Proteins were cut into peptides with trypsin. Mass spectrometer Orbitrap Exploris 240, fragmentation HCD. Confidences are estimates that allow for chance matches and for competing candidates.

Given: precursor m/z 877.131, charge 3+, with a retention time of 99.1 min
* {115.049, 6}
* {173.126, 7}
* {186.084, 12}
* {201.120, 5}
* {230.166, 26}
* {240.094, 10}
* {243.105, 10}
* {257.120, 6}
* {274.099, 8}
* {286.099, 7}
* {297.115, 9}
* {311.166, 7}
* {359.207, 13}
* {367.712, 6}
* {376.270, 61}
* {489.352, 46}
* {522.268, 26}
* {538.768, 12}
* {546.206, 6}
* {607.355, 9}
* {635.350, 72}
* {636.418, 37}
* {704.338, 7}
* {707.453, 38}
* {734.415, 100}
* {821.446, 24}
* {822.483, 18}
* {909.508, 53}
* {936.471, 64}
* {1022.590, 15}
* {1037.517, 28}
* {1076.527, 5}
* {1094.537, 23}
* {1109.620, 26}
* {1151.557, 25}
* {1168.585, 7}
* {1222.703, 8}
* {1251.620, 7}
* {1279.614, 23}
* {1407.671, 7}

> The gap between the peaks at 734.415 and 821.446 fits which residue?
Measured gap 87.031 versus residue mass 87.032: a match to serine (S).

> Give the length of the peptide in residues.
Its length is 20 residues.

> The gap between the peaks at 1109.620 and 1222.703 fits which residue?
The spacing comes out at 113.083. That corresponds to leucine or isoleucine (L/I), residue mass 113.084.

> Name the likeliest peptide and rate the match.
[+229.1629]-EYLVSDTGGQQLSISDAFIK[+229.1629]
Estimated probability: 99%

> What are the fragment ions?
376.270 → y_1
489.352 → y_2
636.418 → y_3
707.453 → y_4
822.483 → y_5
909.508 → y_6
1022.590 → y_7
1109.620 → y_8
1222.703 → y_9
359.207 → b_1
522.268 → b_2
635.350 → b_3
734.415 → b_4
821.446 → b_5
936.471 → b_6
1037.517 → b_7
1094.537 → b_8
1151.557 → b_9
1279.614 → b_10
1407.671 → b_11
1076.527 → b_8-H2O
607.355 → a_3
1251.620 → a_10
115.049 → internal GG
173.126 → internal LS-CO
186.084 → internal GQ
201.120 → internal LS
243.105 → internal GGQ
257.120 → internal QQ
274.099 → internal DTG
230.166 → tag ion

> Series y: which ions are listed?
y1, y2, y3, y4, y5, y6, y7, y8 and y9.

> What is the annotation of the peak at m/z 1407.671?
m/z: 1407.671 | Ion: b_11 | Description: the first 11 residues (EYLVSDTGGQQ), charge 1+